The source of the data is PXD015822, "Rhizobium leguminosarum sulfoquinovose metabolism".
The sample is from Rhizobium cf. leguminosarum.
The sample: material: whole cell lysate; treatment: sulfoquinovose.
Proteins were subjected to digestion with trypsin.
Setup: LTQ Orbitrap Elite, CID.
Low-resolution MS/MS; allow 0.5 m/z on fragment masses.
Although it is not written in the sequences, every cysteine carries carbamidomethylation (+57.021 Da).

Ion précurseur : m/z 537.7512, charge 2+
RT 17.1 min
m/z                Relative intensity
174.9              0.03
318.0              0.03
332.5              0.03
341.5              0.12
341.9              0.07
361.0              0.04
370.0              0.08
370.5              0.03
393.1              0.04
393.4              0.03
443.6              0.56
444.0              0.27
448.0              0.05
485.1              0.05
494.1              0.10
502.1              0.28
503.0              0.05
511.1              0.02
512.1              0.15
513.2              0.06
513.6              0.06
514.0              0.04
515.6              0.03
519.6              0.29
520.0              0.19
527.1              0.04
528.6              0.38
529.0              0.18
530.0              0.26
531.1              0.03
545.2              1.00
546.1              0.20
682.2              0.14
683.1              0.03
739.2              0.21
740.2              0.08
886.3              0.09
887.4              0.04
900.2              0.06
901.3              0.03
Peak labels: 174.9 = y1+, 318.0 = b3-H2O+, 341.5 = y6++, 361.0 = y3+, 370.0 = y7++, 393.1 = b4+, 443.6 = y8++, 448.0 = y4+, 494.1 = y9++, 502.1 = a5+, 512.1 = b5-H2O+, 513.2 = b5-H2O+ isotope, 527.1 = y5-H2O+, 528.6 = prec-H2O++, 530.0 = b5+, 531.1 = b5+ isotope, 545.2 = y5+, 546.1 = y5+ isotope, 682.2 = y6+, 683.1 = y6+ isotope, 739.2 = y7+, 740.2 = y7+ isotope, 886.3 = y8+, 887.4 = y8+ isotope, 900.2 = b9+, 901.3 = b9+ isotope
Candidate sequences:
#1 STFGHPSGER, probability 0.99
Modifications: none | Error: -1.1 ppm | Bonds covered: 8 of 9 | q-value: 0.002 | Cleavage: one end was not made by the enzyme